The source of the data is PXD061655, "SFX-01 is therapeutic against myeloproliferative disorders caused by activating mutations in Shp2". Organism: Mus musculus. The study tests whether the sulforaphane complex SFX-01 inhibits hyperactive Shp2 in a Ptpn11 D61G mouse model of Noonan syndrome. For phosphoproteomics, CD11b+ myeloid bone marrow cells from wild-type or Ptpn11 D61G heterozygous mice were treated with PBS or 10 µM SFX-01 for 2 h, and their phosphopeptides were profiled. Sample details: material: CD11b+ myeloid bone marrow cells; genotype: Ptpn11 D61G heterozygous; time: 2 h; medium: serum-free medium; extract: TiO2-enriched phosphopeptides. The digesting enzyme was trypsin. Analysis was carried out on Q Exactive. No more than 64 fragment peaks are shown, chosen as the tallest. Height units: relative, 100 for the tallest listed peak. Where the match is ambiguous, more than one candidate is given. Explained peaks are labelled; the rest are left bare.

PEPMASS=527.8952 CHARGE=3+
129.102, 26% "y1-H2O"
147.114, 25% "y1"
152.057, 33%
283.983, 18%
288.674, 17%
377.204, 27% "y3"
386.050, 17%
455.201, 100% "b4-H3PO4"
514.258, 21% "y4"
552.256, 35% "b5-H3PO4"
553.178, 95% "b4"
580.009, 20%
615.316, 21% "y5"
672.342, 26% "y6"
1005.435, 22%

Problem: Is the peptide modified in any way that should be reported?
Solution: Yes, the peptide carries phosphorylation on S3 and oxidation on M6.

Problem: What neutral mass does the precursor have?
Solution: 1580.664 Da, from (m/z − 1.00728) × 3.

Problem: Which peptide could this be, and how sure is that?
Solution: RNS[Phospho]DPM[Oxidation]IGTHTEK
Posterior probability: 99%